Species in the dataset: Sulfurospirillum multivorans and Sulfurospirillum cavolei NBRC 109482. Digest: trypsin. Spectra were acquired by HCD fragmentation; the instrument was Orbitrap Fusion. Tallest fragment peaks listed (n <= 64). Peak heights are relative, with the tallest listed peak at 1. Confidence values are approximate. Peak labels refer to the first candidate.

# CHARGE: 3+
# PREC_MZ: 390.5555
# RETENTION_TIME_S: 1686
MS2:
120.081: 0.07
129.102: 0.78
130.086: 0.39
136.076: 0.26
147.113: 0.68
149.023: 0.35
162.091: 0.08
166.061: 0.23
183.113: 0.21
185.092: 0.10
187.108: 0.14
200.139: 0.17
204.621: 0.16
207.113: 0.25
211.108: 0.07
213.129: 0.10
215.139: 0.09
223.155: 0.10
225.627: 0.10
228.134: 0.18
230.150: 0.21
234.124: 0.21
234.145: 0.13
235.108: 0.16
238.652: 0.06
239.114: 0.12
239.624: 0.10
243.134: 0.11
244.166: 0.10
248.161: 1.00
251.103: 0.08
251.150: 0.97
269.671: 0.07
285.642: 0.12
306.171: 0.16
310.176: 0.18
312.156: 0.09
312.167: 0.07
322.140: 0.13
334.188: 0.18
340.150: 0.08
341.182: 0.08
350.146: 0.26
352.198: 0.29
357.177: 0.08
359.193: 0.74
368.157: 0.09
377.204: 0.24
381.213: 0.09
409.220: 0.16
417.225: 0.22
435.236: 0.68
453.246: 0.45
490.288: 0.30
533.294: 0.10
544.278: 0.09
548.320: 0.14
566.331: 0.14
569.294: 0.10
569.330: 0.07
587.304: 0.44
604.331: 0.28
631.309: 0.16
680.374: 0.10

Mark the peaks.
147.113: y1, 248.161: y2, 377.204: y3, 490.288: y4, 604.331: y5, 251.150: b2, 352.198: b3, 453.246: b4, 566.331: b5, 680.374: b6, 129.102: y1-H2O, 130.086: y1-NH3, 230.150: y2-H2O, 359.193: y3-H2O, 587.304: y5-NH3, 334.188: b3-H2O, 435.236: b4-H2O, 548.320: b5-H2O, 223.155: a2, 200.139: internal LN-CO, 215.139: internal TL, 228.134: internal LN, 239.114: internal HT, 243.134: internal LE, 357.177: internal NLE

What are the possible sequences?
IHTTLNLETK - high